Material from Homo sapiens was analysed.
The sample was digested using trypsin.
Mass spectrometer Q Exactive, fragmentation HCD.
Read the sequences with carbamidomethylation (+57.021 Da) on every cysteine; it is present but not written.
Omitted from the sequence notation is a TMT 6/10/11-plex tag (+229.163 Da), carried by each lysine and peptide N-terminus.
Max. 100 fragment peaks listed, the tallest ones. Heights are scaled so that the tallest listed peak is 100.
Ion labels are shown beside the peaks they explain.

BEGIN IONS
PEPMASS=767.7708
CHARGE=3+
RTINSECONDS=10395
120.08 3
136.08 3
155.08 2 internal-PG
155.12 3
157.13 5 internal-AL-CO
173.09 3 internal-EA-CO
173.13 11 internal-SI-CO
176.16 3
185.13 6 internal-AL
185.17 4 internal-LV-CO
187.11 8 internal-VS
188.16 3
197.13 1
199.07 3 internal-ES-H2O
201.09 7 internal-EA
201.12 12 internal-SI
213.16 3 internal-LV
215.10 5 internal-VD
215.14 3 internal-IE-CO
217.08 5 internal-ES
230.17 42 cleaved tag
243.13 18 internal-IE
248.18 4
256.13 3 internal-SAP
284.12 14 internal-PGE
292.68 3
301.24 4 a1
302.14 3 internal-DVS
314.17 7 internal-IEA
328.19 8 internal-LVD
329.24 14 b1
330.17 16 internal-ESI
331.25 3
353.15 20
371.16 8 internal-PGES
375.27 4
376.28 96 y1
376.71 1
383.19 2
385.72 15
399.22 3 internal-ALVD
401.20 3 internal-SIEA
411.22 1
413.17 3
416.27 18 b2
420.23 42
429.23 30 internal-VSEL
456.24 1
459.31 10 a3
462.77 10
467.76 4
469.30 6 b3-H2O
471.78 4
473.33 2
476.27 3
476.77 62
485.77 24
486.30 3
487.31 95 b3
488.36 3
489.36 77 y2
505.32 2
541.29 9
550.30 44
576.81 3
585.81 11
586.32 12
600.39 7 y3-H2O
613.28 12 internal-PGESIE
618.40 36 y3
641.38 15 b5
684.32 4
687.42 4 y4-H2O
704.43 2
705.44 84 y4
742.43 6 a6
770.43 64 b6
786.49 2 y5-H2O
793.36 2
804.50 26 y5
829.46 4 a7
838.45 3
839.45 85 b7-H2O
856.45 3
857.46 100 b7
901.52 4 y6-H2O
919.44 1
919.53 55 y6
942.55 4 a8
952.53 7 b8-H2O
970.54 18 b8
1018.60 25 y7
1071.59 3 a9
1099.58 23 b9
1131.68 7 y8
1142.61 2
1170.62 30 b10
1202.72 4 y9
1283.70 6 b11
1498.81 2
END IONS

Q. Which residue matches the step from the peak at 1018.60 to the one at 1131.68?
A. Taking the difference yields 113.08, in agreement with leucine or isoleucine (L/I), residue mass 113.08.

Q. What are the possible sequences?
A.
1. VSAPGESIEALVDVSELK, 99%